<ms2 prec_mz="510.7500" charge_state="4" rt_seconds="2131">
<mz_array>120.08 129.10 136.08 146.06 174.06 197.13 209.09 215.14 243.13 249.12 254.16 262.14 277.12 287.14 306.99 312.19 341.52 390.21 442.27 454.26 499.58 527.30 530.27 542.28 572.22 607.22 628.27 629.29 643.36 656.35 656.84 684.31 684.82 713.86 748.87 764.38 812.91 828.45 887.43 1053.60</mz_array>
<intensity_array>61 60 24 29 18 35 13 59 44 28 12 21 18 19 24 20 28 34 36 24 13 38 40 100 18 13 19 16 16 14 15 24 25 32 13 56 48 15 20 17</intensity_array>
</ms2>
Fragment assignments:
- y4, 442.27
- y7 +EEK, 828.45
- y9 +PK, 1053.60
- y9++, 527.30
- y11++ +EE, 656.35
- y12++ +D, 713.86
- y13++ +T, 764.38
- y14++ +P, 812.91
- y14+++, 542.28
- b1 +[+42.0106]-M, 174.06
- b2 +L, 287.14
- y1-H2O, 129.10
- a1, 146.06
- int. PTDEE, 572.22
- y11++ iso1, 656.84
Proposed sequence: [+42.0106]-MLEPTDEEPKEEKPPTK (very likely, 90%)
Modified residues: acetylation on the N-terminus
Molecular formula: C88H142N20O33S
Backbone bonds with an ion: 9 of 16
Source protein: X antigen family member 2 (XAGE2, Q96GT9)
Precursor neutral mass: 2038.971 Da

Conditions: Organism: Homo sapiens. Fragmentation = HCD.